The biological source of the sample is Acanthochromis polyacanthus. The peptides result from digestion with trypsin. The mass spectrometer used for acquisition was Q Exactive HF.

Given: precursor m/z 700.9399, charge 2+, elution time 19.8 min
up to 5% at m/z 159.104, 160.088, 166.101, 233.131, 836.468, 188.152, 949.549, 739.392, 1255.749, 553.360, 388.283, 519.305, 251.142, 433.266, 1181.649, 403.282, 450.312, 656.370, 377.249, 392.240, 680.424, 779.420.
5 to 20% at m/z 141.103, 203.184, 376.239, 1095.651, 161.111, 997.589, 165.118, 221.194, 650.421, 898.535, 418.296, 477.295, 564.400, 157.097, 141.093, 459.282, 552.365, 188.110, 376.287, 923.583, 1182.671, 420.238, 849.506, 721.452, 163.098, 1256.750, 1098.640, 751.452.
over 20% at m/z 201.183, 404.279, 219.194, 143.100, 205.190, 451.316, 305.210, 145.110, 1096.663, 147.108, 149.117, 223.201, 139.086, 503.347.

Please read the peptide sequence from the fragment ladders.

The precursor ion (m/z 700.9399, charge 2+) has a neutral mass of 1399.865 Da.

Stepping through the y ions from the C-terminus, beginning from water plus a proton (19.018):
y1 451.316: +432.298 = K(+304.21)
y2 552.365: +101.049 = T
y3 680.424: +128.059 = Q
y4 751.452: +71.028 = A
y5 898.535: +147.083 = F
y6 997.589: +99.054 = V
Last y ion to MH+: 403.28 = V with the terminal +304.21

The b ladder begins at 1.007 (a proton) and is read from the N-terminus:
b1 404.279: +403.272 = V with the terminal +304.21
b2 503.347: +99.068 = V
b3 650.421: +147.074 = F
b4 721.452: +71.031 = A
b5 849.506: +128.054 = Q
MH+ less water exceeds the last b ion by 533.36, corresponding to a gap consistent with K(+304.21) + T

The matched sequence, [+304.2054]-VVFAQTK[+304.2054], has a theoretical mass of 1399.865 Da.

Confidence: firm
What each peak is:
- b1, 404.279
- y1, 451.316
- intact tag, 305.210
- b2, 503.347
- y4²⁺, 376.239
- y6, 997.589
- b3, 650.421
- y5, 898.535
- y2, 552.365
- a1, 376.287
- b5, 849.506
- b4, 721.452
- y4, 751.452
- y3, 680.424